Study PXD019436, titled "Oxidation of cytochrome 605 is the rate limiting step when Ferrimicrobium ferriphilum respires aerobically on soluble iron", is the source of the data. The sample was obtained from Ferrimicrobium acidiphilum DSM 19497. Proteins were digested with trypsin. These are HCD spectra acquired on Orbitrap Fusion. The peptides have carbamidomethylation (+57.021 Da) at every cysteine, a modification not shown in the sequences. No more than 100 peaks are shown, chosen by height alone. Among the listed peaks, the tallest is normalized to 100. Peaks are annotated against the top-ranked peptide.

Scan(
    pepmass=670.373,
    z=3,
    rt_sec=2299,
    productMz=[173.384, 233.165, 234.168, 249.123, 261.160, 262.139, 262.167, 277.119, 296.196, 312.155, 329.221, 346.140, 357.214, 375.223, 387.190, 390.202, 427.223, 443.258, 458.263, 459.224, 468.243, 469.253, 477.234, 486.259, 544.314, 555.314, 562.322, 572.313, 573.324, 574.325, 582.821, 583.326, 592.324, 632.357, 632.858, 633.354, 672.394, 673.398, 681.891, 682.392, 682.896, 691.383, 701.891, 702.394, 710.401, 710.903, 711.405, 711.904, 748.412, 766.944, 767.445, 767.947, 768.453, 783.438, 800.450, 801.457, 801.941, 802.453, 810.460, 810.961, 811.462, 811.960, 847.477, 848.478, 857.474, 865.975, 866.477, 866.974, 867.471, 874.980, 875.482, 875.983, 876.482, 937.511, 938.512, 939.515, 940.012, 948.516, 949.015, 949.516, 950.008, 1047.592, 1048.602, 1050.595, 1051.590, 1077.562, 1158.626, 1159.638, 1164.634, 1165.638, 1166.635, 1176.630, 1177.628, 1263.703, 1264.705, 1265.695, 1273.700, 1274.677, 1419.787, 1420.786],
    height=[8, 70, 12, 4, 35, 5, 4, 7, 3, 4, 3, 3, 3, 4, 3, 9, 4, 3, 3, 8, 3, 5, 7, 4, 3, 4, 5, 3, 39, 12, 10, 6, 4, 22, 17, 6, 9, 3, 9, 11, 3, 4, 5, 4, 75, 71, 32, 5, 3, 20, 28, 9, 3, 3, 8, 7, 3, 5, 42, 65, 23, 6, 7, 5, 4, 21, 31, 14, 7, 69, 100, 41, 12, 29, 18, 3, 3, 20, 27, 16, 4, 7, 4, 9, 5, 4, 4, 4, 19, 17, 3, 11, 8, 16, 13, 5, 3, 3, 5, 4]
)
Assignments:
mz,ion
233.165,a2
234.168,a2 isotope
249.123,internal-FE-CO
261.160,b2
262.139,y2
277.119,internal-FE
357.214,y3-H2O
375.223,y3
387.190,internal-ESLG
390.202,b3
458.263,y4-H2O
459.224,b4-H2O
469.253,y8 2+
477.234,b4
555.314,y5-H2O
572.313,b5-H2O
573.324,y5
574.325,y5 isotope
582.821,y10 2+
583.326,y10 2+ isotope
632.357,y11 2+
632.858,y11 2+ isotope
633.354,y11 2+ 2nd isotope
672.394,y6
673.398,y6 isotope
681.891,y12 2+
682.392,y12 2+ isotope
682.896,y12 2+ 2nd isotope
701.891,y13-NH3 2+
702.394,y13-NH3 2+ isotope
710.401,y13 2+
710.903,y13 2+ isotope
711.405,y13 2+ 2nd isotope
711.904,y13 2+ 3rd isotope
766.944,y14 2+
767.445,y14 2+ isotope
767.947,y14 2+ 2nd isotope
768.453,y14 2+ 3rd isotope
800.450,y7
801.457,y7 isotope
801.941,y15-NH3 2+
810.460,y15 2+
810.961,y15 2+ isotope
811.462,y15 2+ 2nd isotope
811.960,y15 2+ 3rd isotope
865.975,b16-NH3 2+
866.477,b16-NH3 2+ isotope
866.974,b16-NH3 2+ 2nd isotope
867.471,b16-NH3 2+ 3rd isotope
874.980,y16 2+
875.482,y16 2+ isotope
875.983,y16 2+ 2nd isotope
876.482,y16 2+ 3rd isotope
937.511,y8
938.512,y8 isotope
939.515,y8 2nd isotope
948.516,y17 2+
949.015,y17 2+ isotope
949.516,y17 2+ 2nd isotope
1050.595,y9
1051.590,y9 isotope
1164.634,y10
1165.638,y10 isotope
1166.635,y10 2nd isotope
1263.703,y11
1264.705,y11 isotope
1419.787,y13
1420.786,y13 isotope
Likeliest peptide: LFESLGVVNIHQVPTLDK [firm]
Elemental formula: C92H149N23O27
Calculated mass: 2008.0993 Da
Bond coverage: 15 of 17
Protein match: Large ribosomal subunit protein uL5 (rplE, A0A0D8FXN9)
Residues: 23-40
Precursor neutral mass: 2008.097 Da
Residues the ladder does not order: P14-T15, D17-K18